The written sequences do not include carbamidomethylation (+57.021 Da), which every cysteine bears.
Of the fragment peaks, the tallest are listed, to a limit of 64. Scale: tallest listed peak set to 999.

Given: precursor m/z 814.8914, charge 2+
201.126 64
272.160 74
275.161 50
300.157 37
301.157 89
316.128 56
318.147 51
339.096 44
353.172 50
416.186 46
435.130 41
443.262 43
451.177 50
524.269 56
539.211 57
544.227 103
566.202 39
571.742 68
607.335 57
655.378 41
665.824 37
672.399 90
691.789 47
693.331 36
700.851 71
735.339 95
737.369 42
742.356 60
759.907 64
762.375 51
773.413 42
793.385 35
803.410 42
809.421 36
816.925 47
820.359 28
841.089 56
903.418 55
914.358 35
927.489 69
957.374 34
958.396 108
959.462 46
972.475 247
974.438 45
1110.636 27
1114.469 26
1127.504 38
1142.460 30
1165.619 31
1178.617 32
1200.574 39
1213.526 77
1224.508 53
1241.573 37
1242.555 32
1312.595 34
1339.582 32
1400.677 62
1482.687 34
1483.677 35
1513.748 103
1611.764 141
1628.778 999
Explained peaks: 672.399 y6, 809.421 y7, 972.475 y8, 1200.574 y10, 1400.677 y12, 700.851 y12²⁺, 1513.748 y13, 300.157 b3, 544.227 b5, 820.359 b7, 957.374 b8, 1142.460 b10, 1482.687 b13, 655.378 y6-NH3, 1312.595 y11-NH3, 1224.508 b11-NH3, 201.126 a2, 272.160 a3, 1114.469 a10, 1628.778 precursor, 1483.677 b13 isotope
Sequence: DLAEDLYDGQVLQK with a sodium ion in place of a proton (+21.982 Da) (unlocalised) [fairly confident, 90%]

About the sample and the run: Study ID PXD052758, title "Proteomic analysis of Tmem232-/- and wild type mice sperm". The sample comes from Mus musculus. The sample: material: sperm from caudal epididymis; time: 8 weeks old; multiplexed genotypes: Tmem232 knockout and wild type. Protease for the digest: trypsin. Spectrometer: timsTOF Pro. Fragments with a clear isotope pattern were recalculated as singly charged ions.